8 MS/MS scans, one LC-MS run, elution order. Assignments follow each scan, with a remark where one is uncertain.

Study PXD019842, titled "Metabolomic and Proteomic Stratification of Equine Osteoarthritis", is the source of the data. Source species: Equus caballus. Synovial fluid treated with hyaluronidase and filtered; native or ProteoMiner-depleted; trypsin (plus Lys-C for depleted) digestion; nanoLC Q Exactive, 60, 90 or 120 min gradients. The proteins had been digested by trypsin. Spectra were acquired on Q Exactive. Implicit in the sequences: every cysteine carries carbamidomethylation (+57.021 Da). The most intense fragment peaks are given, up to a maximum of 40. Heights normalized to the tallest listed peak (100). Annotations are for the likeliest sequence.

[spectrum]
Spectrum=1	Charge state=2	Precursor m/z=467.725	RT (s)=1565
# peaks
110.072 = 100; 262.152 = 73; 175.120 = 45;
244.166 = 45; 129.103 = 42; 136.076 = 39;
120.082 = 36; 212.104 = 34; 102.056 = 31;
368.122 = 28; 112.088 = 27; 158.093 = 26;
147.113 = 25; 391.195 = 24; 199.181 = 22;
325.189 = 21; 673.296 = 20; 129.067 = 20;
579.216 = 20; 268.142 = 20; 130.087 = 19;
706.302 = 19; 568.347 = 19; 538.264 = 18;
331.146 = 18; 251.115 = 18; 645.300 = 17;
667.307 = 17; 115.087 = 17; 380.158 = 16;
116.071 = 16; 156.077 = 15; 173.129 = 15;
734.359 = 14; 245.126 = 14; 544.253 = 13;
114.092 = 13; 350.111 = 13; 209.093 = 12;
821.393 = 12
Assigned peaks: {"imm(E)": 102.056, "imm(R-17)": 112.088, "imm(F)": 120.082, "y1-17": 158.093, "y1": 175.120, "y2-17": 245.126, "b2-17": 251.115, "y2": 262.152, "b2": 268.142, "b3-17": 380.158, "y3": 391.195, "y4": 538.264, "b4": 544.253, "a5": 645.300, "y5": 667.307, "b5": 673.296}
Potential peptides:
1. [Gln->pyro-Glu]-QREFESR, 0.99

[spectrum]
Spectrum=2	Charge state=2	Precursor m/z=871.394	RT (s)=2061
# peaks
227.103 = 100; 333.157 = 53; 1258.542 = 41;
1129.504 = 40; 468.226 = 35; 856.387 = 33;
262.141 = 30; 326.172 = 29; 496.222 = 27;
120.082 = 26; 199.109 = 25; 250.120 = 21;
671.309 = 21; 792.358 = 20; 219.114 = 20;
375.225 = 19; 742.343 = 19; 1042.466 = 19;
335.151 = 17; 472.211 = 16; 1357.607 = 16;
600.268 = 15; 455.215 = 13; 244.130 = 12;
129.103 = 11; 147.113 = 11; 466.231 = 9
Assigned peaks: {"internal PEV": 326.172, "y2": 335.151, "internal PEVE": 455.215, "b5-18": 466.231, "y3": 472.211, "y4": 600.268, "y5": 671.309, "y6": 742.343, "y13^2+": 792.358, "y7": 856.387, "y8": 1042.466, "y9": 1129.504, "y10": 1258.542, "y11": 1357.607}
Potential peptides:
1. GTPEVESWNAAQHCR, 0.99

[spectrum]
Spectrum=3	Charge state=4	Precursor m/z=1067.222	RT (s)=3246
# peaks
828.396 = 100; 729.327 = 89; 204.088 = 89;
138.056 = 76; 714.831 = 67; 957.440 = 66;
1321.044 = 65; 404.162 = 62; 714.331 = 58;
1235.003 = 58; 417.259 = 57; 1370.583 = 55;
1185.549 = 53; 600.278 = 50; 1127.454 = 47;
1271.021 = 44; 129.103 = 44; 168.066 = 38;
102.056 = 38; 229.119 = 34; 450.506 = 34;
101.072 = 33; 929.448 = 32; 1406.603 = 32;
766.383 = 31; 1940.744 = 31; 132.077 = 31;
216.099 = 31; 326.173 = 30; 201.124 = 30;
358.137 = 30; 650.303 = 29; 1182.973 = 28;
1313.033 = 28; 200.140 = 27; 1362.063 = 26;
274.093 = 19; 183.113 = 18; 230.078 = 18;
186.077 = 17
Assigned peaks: {"imm(Q)": 101.072, "imm(E)": 102.056, "y1-18": 129.103, "internal VT-18": 183.113, "internal VT": 201.124, "internal SQ": 216.099, "internal VE": 229.119, "internal DN": 230.078, "internal PVE": 326.173, "internal DNQ": 358.137, "b3": 404.162, "y3": 417.259, "b5": 600.278, "b11^2+": 650.303, "b12^2+": 714.331, "b12^2+ iso1": 714.831, "b6": 729.327, "y6": 766.383, "b7": 828.396, "y7": 929.448, "b8": 957.440, "y18^2+": 1127.454, "y19-17^2+": 1182.973, "b10": 1185.549, "y20^2+": 1235.003, "y22^2+": 1321.044, "y23-17^2+": 1362.063, "y23^2+": 1370.583, "y11": 1406.603}
Potential peptides:
1. KCDPVEVELDNQVVTASQSNICDEESETCYAYDRNK, 0.90

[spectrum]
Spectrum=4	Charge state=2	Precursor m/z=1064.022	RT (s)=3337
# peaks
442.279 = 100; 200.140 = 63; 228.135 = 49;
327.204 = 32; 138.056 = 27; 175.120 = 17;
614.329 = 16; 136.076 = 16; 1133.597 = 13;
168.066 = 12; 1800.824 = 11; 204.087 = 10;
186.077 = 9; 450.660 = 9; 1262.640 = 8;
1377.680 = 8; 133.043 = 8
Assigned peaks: {"imm(C(cam))": 133.043, "imm(Y)": 136.076, "y1": 175.120, "a2": 200.140, "b2": 228.135, "b3": 327.204, "y4": 442.279, "y6": 614.329, "y11": 1133.597, "y12": 1262.640, "y16": 1800.824}
Potential peptides:
1. NIVYTCNEGYSLVGDPVAR, 0.90

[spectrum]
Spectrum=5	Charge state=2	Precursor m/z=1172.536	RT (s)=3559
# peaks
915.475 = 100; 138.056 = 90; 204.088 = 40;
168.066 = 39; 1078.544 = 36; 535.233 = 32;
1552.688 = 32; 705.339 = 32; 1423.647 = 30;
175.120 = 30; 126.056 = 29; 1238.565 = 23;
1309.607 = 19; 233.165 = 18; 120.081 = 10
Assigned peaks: {"imm(F)": 120.081, "y1": 175.120, "a2": 233.165, "y4": 535.233, "y6": 705.339, "y8": 915.475, "y9": 1078.544, "y10": 1238.565, "y11": 1309.607, "y12": 1423.647, "y13": 1552.688}
Potential peptides:
1. IFSGCNIENACYPLGICAER, 0.90

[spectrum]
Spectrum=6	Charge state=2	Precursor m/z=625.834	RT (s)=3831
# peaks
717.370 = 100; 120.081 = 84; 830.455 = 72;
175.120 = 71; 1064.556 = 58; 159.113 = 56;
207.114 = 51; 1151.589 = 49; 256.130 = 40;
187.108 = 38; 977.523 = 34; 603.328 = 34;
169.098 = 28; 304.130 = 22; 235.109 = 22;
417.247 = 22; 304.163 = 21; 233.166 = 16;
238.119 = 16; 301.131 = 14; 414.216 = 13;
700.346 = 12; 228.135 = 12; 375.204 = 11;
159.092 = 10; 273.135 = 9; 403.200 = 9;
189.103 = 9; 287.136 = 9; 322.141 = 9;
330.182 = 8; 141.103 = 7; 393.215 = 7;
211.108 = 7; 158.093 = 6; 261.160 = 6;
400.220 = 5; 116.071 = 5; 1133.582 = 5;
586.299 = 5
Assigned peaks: {"imm(F)": 120.081, "y1-17": 158.093, "imm(W)": 159.092, "a2": 159.113, "b2-18": 169.098, "y1": 175.120, "b2": 187.108, "internal SF-28": 207.114, "internal IN": 228.135, "internal FI-28": 233.166, "internal SF": 235.109, "b3-18": 256.130, "internal FI": 261.160, "internal NW-28": 273.135, "y2-17": 287.136, "internal NW": 301.131, "internal SSF-18": 304.130, "y2": 304.163, "internal SSF": 322.141, "internal FIN": 375.204, "y3-17": 400.220, "b4-18": 403.200, "internal INW": 414.216, "y3": 417.247, "y4-17": 586.299, "y4": 603.328, "y5-17": 700.346, "y5": 717.370, "y6": 830.455, "y7": 977.523, "y8": 1064.556, "y9-18": 1133.582, "y9": 1151.589}
Potential peptides:
1. VSSFINWIER, 0.99

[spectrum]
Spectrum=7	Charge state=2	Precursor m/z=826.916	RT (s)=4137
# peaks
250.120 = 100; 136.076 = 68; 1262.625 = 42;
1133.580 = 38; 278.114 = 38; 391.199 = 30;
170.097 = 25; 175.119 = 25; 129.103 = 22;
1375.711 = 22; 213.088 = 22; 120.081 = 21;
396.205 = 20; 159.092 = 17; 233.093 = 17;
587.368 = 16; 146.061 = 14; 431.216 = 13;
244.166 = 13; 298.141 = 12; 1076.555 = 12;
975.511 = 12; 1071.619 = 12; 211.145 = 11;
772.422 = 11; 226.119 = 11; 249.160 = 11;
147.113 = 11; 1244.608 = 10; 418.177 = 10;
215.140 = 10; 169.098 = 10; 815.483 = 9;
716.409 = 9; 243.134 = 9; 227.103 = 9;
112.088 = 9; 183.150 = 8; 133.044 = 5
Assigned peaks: {"imm(R-17)": 112.088, "imm(C(cam))": 133.044, "imm(Y)": 136.076, "imm(W)": 159.092, "y1": 175.119, "internal LE-28": 215.140, "internal LE": 243.134, "a2": 250.120, "b2": 278.114, "b3": 391.199, "internal GTCV": 418.177, "y4": 587.368, "y5": 716.409, "y6": 815.483, "y7": 975.511, "y8": 1076.555, "y9": 1133.580, "y10-18": 1244.608, "y10": 1262.625, "y11": 1375.711}
Potential peptides:
1. NYLEGTCVEWLLR, 0.99

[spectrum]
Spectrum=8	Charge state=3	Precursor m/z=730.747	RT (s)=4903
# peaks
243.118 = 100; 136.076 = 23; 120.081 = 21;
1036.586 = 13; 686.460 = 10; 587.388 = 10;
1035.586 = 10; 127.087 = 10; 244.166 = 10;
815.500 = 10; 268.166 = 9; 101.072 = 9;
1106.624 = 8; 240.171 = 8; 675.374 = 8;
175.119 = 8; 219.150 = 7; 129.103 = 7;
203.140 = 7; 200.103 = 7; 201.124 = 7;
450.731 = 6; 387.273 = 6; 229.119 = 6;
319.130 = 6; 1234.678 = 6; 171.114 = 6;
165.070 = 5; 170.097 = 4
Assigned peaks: none
Potential peptides: unknown